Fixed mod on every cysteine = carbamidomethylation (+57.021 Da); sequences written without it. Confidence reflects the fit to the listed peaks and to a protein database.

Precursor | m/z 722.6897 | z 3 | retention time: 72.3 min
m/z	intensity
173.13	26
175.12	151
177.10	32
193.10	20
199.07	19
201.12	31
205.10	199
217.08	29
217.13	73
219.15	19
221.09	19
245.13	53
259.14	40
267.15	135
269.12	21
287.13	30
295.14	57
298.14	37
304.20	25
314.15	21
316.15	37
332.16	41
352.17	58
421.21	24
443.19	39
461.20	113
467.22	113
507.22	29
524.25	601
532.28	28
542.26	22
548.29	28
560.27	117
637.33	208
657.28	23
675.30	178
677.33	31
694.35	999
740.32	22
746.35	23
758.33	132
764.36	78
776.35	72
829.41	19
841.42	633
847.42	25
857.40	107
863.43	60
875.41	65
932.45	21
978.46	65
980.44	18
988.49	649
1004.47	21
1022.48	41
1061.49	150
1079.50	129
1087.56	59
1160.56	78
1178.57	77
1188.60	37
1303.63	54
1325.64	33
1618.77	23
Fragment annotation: 173.13: internal-TV-CO | 175.12: y1 | 177.10: a2 | 193.10: internal-GY-CO | 199.07: internal-SE-H2O | 201.12: internal-TV | 205.10: b2 | 217.08: internal-SE | 217.13: internal-PF-CO | 221.09: internal-GY | 245.13: internal-PF | 267.15: internal-FF-CO | 287.13: y2-NH3 | 295.14: internal-FF | 298.14: internal-SEV-H2O | 314.15: internal-PFS-H2O | 316.15: internal-SEV | 332.16: internal-PFS | 352.17: internal-FFG | 421.21: y7++ | 461.20: internal-PFSE | 467.22: y3 | 507.22: y4-NH3 | 524.25: y4 | 548.29: b5 | 560.27: internal-PFSEV | 637.33: y5 | 675.30: internal-PFSEVD | 677.33: y6-NH3 | 694.35: y6 | 746.35: b7-H2O | 764.36: b7 | 841.42: y7 | 863.43: b8 | 978.46: b9 | 988.49: y8 | 1061.49: b10-H2O | 1079.50: b10 | 1087.56: y9 | 1160.56: b11-H2O | 1178.57: b11 | 1188.60: y10 | 1303.63: y11 | 1325.64: b12 | 1618.77: y14
Potential peptides:
#1 FGVPFSEVDTVFFGIGYER	0.99
Modifications: none
Formula: C104H144N22O29
Explained intensity: 88%
Backbone bonds with an ion: 13 of 18
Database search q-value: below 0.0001
Protein match: Outer membrane protein assembly factor BamA (bamA, Q0KA24)
Location: 554-572
Organism: Cupriavidus necator
Neutral mass: 2165.047 Da

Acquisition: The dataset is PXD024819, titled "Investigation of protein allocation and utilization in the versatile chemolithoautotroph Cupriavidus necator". Material from Cupriavidus necator H16 was analysed. Conditions of this sample: strain: H16 (DSM 428); genome: GCA_000009285.2; material: whole cells; setting: chemostat steady state; medium: minimal medium, ammonium limitation (fructose carbon source); dilution rate: 0.25 per hour. The protein sample was treated with trypsin for digestion. Spectra were acquired by HCD fragmentation; the instrument was Q Exactive HF.